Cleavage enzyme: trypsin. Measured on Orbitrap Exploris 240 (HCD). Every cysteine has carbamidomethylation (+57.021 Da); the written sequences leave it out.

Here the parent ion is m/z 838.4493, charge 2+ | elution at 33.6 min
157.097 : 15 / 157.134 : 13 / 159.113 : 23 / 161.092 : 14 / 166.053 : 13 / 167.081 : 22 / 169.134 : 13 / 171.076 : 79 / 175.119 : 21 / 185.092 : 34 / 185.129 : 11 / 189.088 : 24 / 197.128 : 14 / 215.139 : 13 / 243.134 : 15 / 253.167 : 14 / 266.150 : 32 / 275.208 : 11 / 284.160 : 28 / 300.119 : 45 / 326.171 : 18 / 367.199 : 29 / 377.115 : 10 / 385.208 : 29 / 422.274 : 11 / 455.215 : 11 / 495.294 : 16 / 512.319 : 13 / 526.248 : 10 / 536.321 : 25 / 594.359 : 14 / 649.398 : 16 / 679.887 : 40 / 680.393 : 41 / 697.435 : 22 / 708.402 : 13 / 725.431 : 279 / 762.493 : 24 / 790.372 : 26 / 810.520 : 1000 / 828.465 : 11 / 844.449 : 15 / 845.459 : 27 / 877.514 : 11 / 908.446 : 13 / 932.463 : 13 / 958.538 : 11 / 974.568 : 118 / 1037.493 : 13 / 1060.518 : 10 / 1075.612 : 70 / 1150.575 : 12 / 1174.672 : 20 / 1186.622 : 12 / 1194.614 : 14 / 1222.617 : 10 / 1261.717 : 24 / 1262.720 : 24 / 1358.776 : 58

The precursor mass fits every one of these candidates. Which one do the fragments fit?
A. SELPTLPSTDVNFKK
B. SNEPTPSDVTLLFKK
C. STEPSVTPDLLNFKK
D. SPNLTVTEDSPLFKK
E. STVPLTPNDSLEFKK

Select C (STEPSVTPDLLNFKK). Compare the matched b and y ions: 3 for A, 2 for B, 13 for C, 3 for D and 4 for E.

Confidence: confident
Peak assignments: 974.568 [y8] | 171.076 [b2-H2O] | 1075.612 [y9] | 1358.776 [y12] | 300.119 [b3-H2O] | 680.393 [y12++ isotope] | 679.887 [y12++] | 266.150 [int PSV-H2O] | 385.208 [int PSVT] | 284.160 [int PSV] | 536.321 [y4] | 1262.720 [y11 isotope] | 762.493 [y6] | 189.088 [b2] | 1261.717 [y11] | 1174.672 [y10] | 326.171 [int PDL] | 649.398 [y5] | 161.092 [a2] | 422.274 [y3] | 275.208 [y2] | 877.514 [y7]